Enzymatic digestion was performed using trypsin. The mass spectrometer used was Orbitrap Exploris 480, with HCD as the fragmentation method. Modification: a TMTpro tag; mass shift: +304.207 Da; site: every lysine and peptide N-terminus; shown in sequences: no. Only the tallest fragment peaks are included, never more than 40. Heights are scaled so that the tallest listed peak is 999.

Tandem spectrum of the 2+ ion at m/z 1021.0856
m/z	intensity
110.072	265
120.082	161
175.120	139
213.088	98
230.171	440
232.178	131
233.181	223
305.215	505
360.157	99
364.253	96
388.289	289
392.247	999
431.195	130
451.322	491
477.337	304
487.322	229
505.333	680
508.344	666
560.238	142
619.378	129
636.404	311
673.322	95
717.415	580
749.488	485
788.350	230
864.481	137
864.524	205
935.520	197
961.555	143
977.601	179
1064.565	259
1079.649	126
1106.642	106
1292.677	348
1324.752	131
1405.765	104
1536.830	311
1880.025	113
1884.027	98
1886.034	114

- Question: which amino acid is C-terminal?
  K, that is, lysine.

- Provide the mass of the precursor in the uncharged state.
  First m/z − 1.00728, then × 2: 2040.157 Da.

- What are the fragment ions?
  {"451.32": "y1+ +K", "508.34": "y2+ +G", "636.40": "y3+ +Q", "749.49": "y4+ +L", "864.52": "y5+ +D", "977.60": "y6+ +L", "1106.64": "y7+ +E", "1324.75": "y9+ +FA", "1536.83": "y11+ +PD", "392.25": "b1+ +S", "505.33": "b2+ +L", "717.42": "b4+ +PD", "864.48": "b5+ +F", "935.52": "b6+ +A", "1064.57": "b7+ +E", "1292.68": "b9+ +LD", "1405.77": "b10+ +L", "619.38": "y3-NH3+", "487.32": "b2-H2O+", "364.25": "a1+", "477.34": "a2+", "213.09": "internal-PD", "360.16": "internal-PDF", "431.20": "internal-PDFA", "560.24": "internal-PDFAE", "673.32": "internal-PDFAEL", "120.08": "F immonium", "305.22": "cleaved tag"}

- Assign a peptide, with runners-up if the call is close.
  SLPDFAELDLQGK
How sure: 0.99
Other possibilities: none close

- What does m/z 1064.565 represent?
  Ion: b7+. m/z: 1064.565. Corresponds to the first 7 residues (SLPDFAE), charge 1+.

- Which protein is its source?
  MHC class II regulatory factor RFX1 (Rfx1, P48377), residues 566 to 578.

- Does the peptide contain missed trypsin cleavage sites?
  No, none.

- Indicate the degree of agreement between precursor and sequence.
  Using the theoretical m/z of 1021.0767, one obtains an error of +8.7 ppm.